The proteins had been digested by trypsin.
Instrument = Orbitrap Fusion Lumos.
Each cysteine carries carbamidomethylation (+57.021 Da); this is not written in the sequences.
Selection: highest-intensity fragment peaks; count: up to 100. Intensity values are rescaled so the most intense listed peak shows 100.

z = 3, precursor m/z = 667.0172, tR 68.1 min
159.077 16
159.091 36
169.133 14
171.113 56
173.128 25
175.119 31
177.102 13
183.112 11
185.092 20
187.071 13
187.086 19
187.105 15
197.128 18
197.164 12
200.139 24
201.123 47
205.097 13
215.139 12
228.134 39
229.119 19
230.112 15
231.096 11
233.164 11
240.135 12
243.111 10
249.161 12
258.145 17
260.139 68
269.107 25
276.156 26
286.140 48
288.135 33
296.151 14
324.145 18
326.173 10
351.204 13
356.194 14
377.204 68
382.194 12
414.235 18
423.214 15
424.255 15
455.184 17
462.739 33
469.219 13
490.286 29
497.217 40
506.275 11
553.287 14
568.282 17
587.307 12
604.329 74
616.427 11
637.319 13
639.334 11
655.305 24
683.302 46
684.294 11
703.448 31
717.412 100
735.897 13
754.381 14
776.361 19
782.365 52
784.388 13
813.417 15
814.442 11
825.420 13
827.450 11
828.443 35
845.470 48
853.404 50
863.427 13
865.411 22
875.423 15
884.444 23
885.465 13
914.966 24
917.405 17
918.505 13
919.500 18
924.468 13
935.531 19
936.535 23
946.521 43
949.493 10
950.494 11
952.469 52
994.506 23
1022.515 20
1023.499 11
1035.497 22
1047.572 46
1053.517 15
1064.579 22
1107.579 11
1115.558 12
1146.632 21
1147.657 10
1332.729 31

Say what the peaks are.
immonium W 159.091
b_2+ 171.113
a_3+ 258.145
y_2+ 276.156
b_3+ 286.140
internal QLN 356.194
y_3+ 377.204
y_7-H2O++ 414.235
internal HWV 423.214
internal MHW 455.184
y_4+ 490.286
internal DLMH 497.217
y_5-NH3+ 587.307
y_5+ 604.329
y_6+ 717.412
y_7-NH3+ 828.443
y_7+ 845.470
b_7+ 853.404
y_15++ 914.966
y_8+ 946.521
b_8+ 952.469
b_9-H2O+ 1035.497
y_9+ 1047.572
b_9+ 1053.517
y_10+ 1146.632
y_11+ 1332.729

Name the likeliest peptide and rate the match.
#1 GLDLMHWVTTQLNITEK - confident

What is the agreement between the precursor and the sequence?
Theory gives m/z 667.0154; the error is then +2.7 ppm.

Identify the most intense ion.
The peak at m/z 717.412 comes from y_6+, that is, the last 6 residues (LNITEK), charge 1+.

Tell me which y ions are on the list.
y2, y3, y4, y5, y6, y7, y8, y9, y10, y11 and y15.